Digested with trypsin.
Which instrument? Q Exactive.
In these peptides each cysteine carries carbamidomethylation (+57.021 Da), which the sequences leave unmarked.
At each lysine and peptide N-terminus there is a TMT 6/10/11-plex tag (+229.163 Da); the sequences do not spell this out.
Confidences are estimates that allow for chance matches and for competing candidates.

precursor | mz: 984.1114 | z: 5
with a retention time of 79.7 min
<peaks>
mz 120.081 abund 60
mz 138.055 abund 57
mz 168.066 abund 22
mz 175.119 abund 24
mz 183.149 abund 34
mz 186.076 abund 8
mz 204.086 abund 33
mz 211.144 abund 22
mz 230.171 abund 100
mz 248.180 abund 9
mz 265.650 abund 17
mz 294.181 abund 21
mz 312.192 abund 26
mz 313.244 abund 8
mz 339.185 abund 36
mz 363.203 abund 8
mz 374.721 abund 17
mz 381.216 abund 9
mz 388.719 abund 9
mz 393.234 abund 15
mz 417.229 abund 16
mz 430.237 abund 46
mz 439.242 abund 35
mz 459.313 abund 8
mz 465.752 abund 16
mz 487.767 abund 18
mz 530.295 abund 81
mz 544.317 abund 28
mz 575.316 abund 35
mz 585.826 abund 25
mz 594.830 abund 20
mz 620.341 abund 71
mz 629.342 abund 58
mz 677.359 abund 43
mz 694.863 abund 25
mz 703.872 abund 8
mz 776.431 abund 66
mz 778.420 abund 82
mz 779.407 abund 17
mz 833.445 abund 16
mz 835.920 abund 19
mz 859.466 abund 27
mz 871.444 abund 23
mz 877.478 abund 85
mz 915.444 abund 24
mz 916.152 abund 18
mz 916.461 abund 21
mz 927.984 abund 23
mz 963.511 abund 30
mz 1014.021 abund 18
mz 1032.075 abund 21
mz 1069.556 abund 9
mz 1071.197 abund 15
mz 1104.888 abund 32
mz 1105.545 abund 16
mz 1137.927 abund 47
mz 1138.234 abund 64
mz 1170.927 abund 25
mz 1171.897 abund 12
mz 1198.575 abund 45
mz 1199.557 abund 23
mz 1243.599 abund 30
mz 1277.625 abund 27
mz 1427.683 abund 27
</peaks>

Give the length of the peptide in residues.
39 amino acid residues.

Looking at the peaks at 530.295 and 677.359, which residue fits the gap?
Taking the difference yields 147.064, in agreement with phenylalanine (F), residue mass 147.068.

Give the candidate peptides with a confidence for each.
YHFVTPLTSMVVTKPEDNEDQTAIADKPGEGPADTEVAR
P(correct): 0.99
Also possible: n/a

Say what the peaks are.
{"y1": 175.119, "y5": 575.316, "y9": 915.444, "y12": 1198.575, "y13²⁺": 778.420, "y14²⁺": 835.920, "y15²⁺": 871.444, "y16²⁺": 927.984, "y17²⁺": 963.511, "y18²⁺": 1014.021, "y25²⁺": 1427.683, "y26³⁺": 1071.197, "y27³⁺": 1104.888, "y28³⁺": 1137.927, "y29³⁺": 1170.927, "b1": 393.234, "b2": 530.295, "b2²⁺": 265.650, "b3": 677.359, "b3²⁺": 339.185, "b4": 776.431, "b4²⁺": 388.719, "b5": 877.478, "b5²⁺": 439.242, "b6²⁺": 487.767, "b7²⁺": 544.317, "b8²⁺": 594.830, "b10²⁺": 703.872, "b14²⁺": 1032.075, "y19-NH3²⁺": 1069.556, "b5-H2O": 859.466, "b5-H2O²⁺": 430.237, "b8-H2O²⁺": 585.826, "b9-H2O²⁺": 629.342, "b10-H2O²⁺": 694.863, "internal-PL-CO": 183.149, "internal-PL": 211.144, "internal-TPL-H2O": 294.181, "internal-TPL": 312.192, "internal-TK": 459.313, "imm(F)": 120.081, "intact tag": 230.171}

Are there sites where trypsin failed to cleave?
None.

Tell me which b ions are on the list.
b1, b2, b3, b4, b5, b6, b7, b8, b10 and b14.

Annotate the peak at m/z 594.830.
m/z 594.830 is labelled b8²⁺, which refers to the first 8 residues (YHFVTPLT), charge 2+.

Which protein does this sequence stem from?
Inter-alpha-trypsin inhibitor heavy chain H3 (ITIH3, A0ABI8ADJ3), residues 585 to 623.